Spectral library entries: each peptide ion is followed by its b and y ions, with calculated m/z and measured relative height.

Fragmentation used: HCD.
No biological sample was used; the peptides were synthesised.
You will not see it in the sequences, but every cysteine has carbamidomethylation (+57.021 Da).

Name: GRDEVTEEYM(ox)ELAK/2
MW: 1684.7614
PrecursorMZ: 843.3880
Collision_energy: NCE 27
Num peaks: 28
147.113 85 y1
214.130 14 b2
218.150 100 y2
329.157 18 b3
331.234 50 y3
458.199 17 b4
460.277 25 y4
540.236 27 b9 2+
557.268 23 b5
607.312 17 y5
613.753 51 b10 2+
658.315 19 b6
678.275 94 b11 2+
734.817 27 b12 2+
770.375 39 y6
787.358 45 b7
899.418 21 y7
916.401 76 b8
1028.460 12 y8
1079.464 40 b9
1129.508 13 y9
1226.499 21 b10
1228.577 9 y10
1355.542 78 b11
1357.619 9 y11
1468.626 56 b12
1472.646 10 y12
1539.663 67 b13

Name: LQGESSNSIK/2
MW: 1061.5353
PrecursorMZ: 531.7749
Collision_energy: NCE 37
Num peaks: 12
147.113 13 y1
242.150 26 b2
260.197 6 y2
299.171 4 b3
318.172 1 y6 2+
347.229 14 y3
461.272 8 y4
548.304 12 y5
635.336 34 y6
764.378 7 y7
821.400 100 y8
949.458 5 y9

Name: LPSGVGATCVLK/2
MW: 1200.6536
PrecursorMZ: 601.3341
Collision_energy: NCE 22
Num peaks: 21
147.113 7 y1
211.144 13 b2
260.197 4 y2
298.176 6 b3
355.198 2 b4
424.239 3 y8 2+
454.266 18 b5
496.266 6 y10 2+
511.287 2 b6
519.296 2 y4
544.792 100 y11 2+
582.325 2 b7
620.344 4 y5
691.381 4 y6
748.402 37 y7
847.471 4 y8
904.492 8 y9
942.471 4 b10
991.524 29 y10
1055.555 6 b11
1088.577 4 y11

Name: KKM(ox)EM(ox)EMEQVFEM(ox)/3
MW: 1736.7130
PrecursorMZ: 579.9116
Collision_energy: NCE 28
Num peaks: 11
129.102 35 b2 2+
166.053 100 y1
295.096 9 y2
442.164 5 y3
535.222 5 b8 2+
541.233 3 y4
599.251 18 b9 2+
648.785 25 b10 2+
722.319 16 b11 2+
786.841 15 b12 2+
940.394 2 b7

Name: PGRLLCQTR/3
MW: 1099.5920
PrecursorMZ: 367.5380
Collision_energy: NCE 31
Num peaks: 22
155.081 1 b2
156.095 1 b3 2+
175.119 6 y1
212.637 2 b4 2+
269.179 3 b5 2+
276.167 8 y2
282.632 1 y4 2+
311.183 5 b3
339.174 1 y5 2+
349.194 2 b6 2+
395.716 1 y6 2+
404.225 13 y3
413.224 1 b7 2+
424.267 4 b4
463.747 1 b8 2+
473.766 4 y7 2+
502.277 100 y8 2+
537.351 6 b5
564.256 16 y4
677.340 4 y5
697.381 1 b6
790.424 3 y6

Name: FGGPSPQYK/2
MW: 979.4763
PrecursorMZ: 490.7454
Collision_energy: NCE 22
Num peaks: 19
147.113 16 y1
205.097 59 b2
262.119 38 b3
268.147 1 y4 2+
310.176 14 y2
311.663 1 y5 2+
359.171 2 b4
360.190 50 y6 2+
388.701 100 y7 2+
417.211 9 y8 2+
438.235 1 y3
446.203 8 b5
535.287 27 y4
543.256 1 b6
622.320 11 y5
671.315 6 b7
719.372 30 y6
776.394 43 y7
833.415 52 y8

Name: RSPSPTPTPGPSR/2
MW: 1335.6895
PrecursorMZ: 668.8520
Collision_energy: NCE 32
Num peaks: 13
175.119 90 y1
244.140 60 b2
262.151 23 y2
356.193 15 y7 2+
428.225 23 b4
513.278 39 y5
626.326 31 b6
824.426 78 b8
909.479 35 y9
978.500 22 b10
1093.564 100 y11
1162.585 39 b12
1180.596 62 y12

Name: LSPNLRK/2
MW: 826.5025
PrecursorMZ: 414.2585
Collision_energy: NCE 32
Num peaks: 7
147.113 7 y1
201.123 23 b2
314.200 100 y5 2+
357.716 20 y6 2+
530.341 21 y4
627.394 69 y5
714.426 6 y6

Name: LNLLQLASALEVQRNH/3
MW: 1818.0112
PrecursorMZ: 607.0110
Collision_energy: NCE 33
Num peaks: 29
156.077 13 y1
228.134 100 b2
270.120 4 y2
277.643 1 y4 2+
327.178 2 y5 2+
341.218 42 b3
391.699 2 y6 2+
426.221 8 y3
448.241 5 y7 2+
454.302 3 b4
483.759 4 y8 2+
527.275 14 y9 2+
554.279 17 y4
562.794 23 y10 2+
582.361 3 b5
619.336 29 y11 2+
653.348 19 y5
683.365 27 y12 2+
739.907 29 y13 2+
782.390 24 y6
796.449 15 y14 2+
853.471 8 y15 2+
895.474 17 y7
966.512 10 y8
1053.544 23 y9
1124.581 22 y10
1237.665 10 y11
1365.723 3 y12
1478.807 1 y13

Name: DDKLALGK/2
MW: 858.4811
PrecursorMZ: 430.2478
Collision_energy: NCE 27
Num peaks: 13
147.113 71 y1
204.134 49 y2
231.061 9 b2
315.221 41 y6 2+
317.218 24 y3
372.734 100 y7 2+
388.255 36 y4
472.240 15 b4
501.340 59 y5
543.277 19 b5
629.434 27 y6
656.361 8 b6
744.461 8 y7

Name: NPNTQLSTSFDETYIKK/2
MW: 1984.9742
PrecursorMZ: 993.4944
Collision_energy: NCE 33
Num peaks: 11
212.103 52 b2
275.208 51 y2
326.146 15 b3
427.194 16 b4
652.403 13 y5
887.947 16 y15 2+
936.473 17 y16 2+
1130.573 24 y9
1231.620 23 y10
1318.652 100 y11
1431.737 25 y12

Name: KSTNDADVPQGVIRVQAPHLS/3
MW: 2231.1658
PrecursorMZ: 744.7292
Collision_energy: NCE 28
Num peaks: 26
110.071 14 immonium H
216.134 7 b2
219.134 9 y2
356.193 10 y3
453.246 27 y4
524.283 5 y5
546.252 11 b5
557.262 6 b11 2+
663.338 16 b13 2+
701.402 48 y13 2+
732.316 20 b7
741.389 5 b14 2+
750.936 31 y14 2+
808.449 16 y15 2+
831.384 29 b8
843.968 14 y16 2+
854.952 18 b16 2+
890.471 100 b17 2+
901.481 8 y17 2+
938.997 16 b18 2+
958.503 9 y18 2+
1007.527 28 b19 2+
1009.027 10 y19 2+
1020.595 4 y9
1052.543 23 y20 2+
1401.796 5 y13

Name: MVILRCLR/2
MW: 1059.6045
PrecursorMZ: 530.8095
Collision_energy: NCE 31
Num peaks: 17
175.119 71 y1
231.116 100 b2
288.203 11 y2
302.671 3 y4 2+
344.200 33 b3
359.213 12 y5 2+
415.755 21 y6 2+
448.234 27 y3
457.284 3 b4
465.289 13 y7 2+
604.335 9 y4
613.385 14 b5
717.419 11 y5
773.416 12 b6
830.503 7 y6
886.500 40 b7
929.571 2 y7

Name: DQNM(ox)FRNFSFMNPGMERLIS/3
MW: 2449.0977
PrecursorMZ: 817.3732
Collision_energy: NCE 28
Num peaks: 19
106.050 4 y1
219.134 6 y2
244.093 8 b2
451.742 72 y8 2+
508.763 10 y9 2+
535.230 9 b8 2+
578.746 22 b9 2+
617.362 10 y5
652.280 16 b10 2+
748.402 6 y6
774.822 15 b12 2+
805.424 19 y7
902.476 100 y8
973.474 5 y16 2+
1016.519 29 y9
1116.493 17 b18 2+
1147.560 10 y10
1156.484 10 b9
1303.552 12 b10